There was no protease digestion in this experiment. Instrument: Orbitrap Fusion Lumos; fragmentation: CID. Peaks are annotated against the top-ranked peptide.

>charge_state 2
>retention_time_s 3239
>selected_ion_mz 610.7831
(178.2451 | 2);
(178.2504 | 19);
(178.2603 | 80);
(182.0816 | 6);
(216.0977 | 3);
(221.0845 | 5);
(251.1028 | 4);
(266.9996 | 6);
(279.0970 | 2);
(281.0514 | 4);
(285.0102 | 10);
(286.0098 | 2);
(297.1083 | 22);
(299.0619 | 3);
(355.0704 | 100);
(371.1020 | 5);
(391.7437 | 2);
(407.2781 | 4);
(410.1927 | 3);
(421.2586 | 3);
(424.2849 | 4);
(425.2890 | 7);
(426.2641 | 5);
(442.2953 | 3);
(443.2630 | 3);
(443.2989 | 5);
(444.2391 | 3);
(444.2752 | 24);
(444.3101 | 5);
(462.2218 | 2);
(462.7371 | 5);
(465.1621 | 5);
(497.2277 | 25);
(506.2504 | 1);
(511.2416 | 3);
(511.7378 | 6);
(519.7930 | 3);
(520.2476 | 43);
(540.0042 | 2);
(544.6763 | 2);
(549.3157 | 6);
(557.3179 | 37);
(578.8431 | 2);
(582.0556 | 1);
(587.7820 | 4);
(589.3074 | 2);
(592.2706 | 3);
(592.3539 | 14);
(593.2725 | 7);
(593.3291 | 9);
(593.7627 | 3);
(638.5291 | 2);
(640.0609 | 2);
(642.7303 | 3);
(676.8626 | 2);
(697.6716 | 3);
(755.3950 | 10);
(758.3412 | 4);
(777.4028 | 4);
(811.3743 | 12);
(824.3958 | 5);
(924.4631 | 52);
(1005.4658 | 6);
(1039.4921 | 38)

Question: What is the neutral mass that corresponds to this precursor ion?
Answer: Result 1219.552 Da; calc: (m/z − 1.00728) × 2.

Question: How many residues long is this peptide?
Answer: The peptide is 9 residues long.

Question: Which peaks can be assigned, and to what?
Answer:
  182.0816 y1
  216.0977 b2
  279.0970 y2-H2O
  297.1083 y2
  410.1927 y3
  462.7371 b7++
  511.2416 b8-H2O++
  511.7378 b8-NH3++
  520.2476 b8++
  811.3743 b6
  924.4631 b7
  1005.4658 y7
  1039.4921 b8

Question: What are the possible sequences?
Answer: SQFREYLDY
Est. probability: 0.99

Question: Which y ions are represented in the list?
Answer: y1, y2, y3 and y7.

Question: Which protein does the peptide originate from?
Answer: Nucleolar complex protein 4 homolog (NOC4L, Q9BVI4), residues 169 to 177.

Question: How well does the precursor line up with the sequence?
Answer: Expected m/z 610.7828; deviation +0.6 ppm.

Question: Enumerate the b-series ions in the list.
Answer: b2, b6, b7 and b8.